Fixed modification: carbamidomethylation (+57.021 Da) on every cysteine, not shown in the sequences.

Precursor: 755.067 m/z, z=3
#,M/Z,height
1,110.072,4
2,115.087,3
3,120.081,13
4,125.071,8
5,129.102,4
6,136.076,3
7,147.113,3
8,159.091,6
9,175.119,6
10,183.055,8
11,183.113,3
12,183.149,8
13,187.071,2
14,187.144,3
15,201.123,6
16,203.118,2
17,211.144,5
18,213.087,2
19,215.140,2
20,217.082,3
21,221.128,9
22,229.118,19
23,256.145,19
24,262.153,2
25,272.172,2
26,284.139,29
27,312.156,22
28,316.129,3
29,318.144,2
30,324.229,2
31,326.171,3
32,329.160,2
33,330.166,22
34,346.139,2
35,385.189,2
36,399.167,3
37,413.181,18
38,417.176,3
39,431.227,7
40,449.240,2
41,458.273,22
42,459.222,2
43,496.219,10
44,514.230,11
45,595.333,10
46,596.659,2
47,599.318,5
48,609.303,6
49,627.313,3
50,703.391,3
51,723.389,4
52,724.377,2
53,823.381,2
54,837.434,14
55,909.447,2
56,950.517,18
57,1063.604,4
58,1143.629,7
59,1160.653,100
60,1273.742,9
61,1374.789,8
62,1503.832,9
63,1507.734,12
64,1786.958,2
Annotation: immonium H 110.072, immonium F 120.081, immonium W 159.091, y1 175.119, internal-LP-CO 183.149, internal-TL-CO 187.144, a2 201.123, internal-LP 211.144, internal-TL 215.140, internal-DT 217.082, y4-NH3^2 221.128, b2 229.118, internal-PW-CO 256.145, y2 262.153, internal-PW 284.139, b3-H2O 312.156, internal-WE 316.129, internal-LPI 324.229, b3 330.166, internal-WET-H2O 399.167, internal-PWE 413.181, internal-WET 417.176, y4 458.273, b4-H2O 459.222, internal-PWET 514.230, y5 595.333, internal-PWETL 627.313, internal-PILNQH 703.391, y6 723.389, y7 837.434, y8 950.517, y9 1063.604, y10-NH3 1143.629, y10 1160.653, y11 1273.742, y12 1374.789, y13 1503.832, y15 1786.958
Proposed peptide: LDTFPWETLPILNQHPVSR
Conf.: 99%
Molecular formula: C105H159N27O29; Calculated mass: 2262.1797 Da; Matched intensity: 81%; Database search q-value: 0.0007; Neutral mass: 2262.179 Da

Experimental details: The study's record names Spodoptera frugiperda and Trichoplusia ni. Conditions of this sample: strain: Sf21; material: cells; extract: tryptic peptides, high pH reversed-phase prefractionated; method: MaxQuant Andromeda peak list, HCD FTMS. Protease used: trypsin. Fragment peaks have been charge-reduced to 1+ wherever their charge could be determined.